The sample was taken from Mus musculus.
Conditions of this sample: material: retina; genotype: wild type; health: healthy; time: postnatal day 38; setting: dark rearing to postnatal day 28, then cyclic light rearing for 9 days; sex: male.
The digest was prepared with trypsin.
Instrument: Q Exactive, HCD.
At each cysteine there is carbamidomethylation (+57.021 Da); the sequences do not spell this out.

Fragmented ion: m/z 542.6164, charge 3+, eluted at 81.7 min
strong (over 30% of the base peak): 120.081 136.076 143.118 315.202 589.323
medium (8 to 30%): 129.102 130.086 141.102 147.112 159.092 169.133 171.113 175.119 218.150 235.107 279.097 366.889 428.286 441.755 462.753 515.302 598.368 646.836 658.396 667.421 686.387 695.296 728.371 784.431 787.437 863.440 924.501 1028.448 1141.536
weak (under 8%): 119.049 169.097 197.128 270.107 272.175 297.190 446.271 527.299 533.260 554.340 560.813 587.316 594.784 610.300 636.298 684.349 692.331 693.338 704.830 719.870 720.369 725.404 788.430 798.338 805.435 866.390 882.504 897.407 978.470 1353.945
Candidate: GLYDGPVHEVMLPAK 0.99
Calculated mass: 1624.8283 Da
Share of listed intensity explained: 63%
Bond coverage: 11 of 14
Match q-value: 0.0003
Protein match: Dihydropyrimidinase-related protein 4 (Dpysl4, O35098)
Protein positions: 497-511
Neutral mass: 1624.827 Da
Order not shown by the fragments: G1-L2, P6-V7, V10-M11
Assigned peaks: y1 at 147.11, y2 at 218.15, y3 at 315.20, y4 at 428.29, y6 at 658.40, y7 at 787.44, y8 at 924.50, y8^2 at 462.75, y10^2 at 560.81, y11^2 at 589.32, y12^2 at 646.84, y13^2 at 728.37, b2 at 171.11, y1-H2O at 129.10, y1-NH3 at 130.09, y3-H2O at 297.19, a2 at 143.12, internal PA-CO at 141.10, internal PA at 169.10, internal PV-CO at 169.13, internal PV at 197.13, internal DGP at 270.11, internal YD at 279.10, internal PVHEVM at 693.34, Y immonium at 136.08